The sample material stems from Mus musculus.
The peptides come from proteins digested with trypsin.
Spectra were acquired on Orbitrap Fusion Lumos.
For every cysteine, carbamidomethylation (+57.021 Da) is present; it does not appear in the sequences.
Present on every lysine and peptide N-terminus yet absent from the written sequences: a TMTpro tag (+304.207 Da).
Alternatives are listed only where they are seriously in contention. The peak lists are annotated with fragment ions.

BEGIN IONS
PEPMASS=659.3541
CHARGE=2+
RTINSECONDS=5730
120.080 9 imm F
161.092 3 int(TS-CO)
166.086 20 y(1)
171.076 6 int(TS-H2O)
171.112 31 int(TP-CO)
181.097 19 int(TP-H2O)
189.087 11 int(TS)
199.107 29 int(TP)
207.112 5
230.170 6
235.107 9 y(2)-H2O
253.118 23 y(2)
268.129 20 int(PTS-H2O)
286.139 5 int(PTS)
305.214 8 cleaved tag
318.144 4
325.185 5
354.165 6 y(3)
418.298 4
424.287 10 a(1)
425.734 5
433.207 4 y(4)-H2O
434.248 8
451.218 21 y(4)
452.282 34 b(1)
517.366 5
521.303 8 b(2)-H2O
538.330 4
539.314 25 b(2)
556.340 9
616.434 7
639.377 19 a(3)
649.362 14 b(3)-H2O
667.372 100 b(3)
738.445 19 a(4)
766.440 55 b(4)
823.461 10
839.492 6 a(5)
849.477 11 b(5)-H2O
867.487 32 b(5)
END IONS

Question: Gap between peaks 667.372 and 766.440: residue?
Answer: Gap 99.068: valine (V), residue mass 99.068.

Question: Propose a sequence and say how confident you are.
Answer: FSQVTPTSF
Est. probability: 0.99

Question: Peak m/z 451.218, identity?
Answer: The ion at m/z 451.218 is y(4), corresponding to the last 4 residues (PTSF), charge 1+.